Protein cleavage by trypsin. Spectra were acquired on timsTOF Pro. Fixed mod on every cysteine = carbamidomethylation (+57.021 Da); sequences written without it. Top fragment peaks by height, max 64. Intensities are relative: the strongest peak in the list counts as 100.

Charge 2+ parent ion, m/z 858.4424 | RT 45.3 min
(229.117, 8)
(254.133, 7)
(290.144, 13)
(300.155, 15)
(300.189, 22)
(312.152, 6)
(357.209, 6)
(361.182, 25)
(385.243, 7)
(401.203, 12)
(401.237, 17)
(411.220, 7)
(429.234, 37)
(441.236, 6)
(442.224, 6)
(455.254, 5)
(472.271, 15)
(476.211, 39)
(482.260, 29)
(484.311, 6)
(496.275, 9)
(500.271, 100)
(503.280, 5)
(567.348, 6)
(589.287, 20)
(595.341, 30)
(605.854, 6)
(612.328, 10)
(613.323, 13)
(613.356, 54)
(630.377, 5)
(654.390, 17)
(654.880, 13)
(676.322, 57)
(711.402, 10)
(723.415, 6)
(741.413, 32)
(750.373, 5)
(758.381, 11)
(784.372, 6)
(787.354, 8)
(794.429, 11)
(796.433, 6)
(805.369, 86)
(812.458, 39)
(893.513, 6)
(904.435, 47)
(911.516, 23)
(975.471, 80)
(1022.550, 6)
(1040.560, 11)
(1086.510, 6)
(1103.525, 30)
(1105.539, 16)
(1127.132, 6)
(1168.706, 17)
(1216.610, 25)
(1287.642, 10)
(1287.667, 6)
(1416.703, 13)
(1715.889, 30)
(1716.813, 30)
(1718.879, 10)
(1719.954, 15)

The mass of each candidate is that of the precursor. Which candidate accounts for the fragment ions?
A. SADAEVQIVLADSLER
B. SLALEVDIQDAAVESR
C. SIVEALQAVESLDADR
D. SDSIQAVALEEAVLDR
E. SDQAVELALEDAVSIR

C. Series b and y, matched ions: 0 for A, 4 for B, 21 for C, 1 for D and 0 for E.

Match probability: 99%
Fragment matches: internal-VE = 229.117 | y2 = 290.144 | internal-VEA = 300.155 | b3 = 300.189 | y3 = 361.182 | a4 = 401.237 | b4-H2O = 411.220 | b4 = 429.234 | y4 = 476.211 | b5-H2O = 482.260 | b5 = 500.271 | y5 = 589.287 | b6-H2O = 595.341 | b6 = 613.356 | y6 = 676.322 | b7-H2O = 723.415 | b7 = 741.413 | y14++ = 758.381 | y7-H2O = 787.354 | b8-H2O = 794.429 | y7 = 805.369 | b8 = 812.458 | b9-H2O = 893.513 | y8 = 904.435 | b9 = 911.516 | y9 = 975.471 | b10-H2O = 1022.550 | b10 = 1040.560 | y10-NH3 = 1086.510 | y10 = 1103.525 | y11 = 1216.610 | y12 = 1287.642 | y13 = 1416.703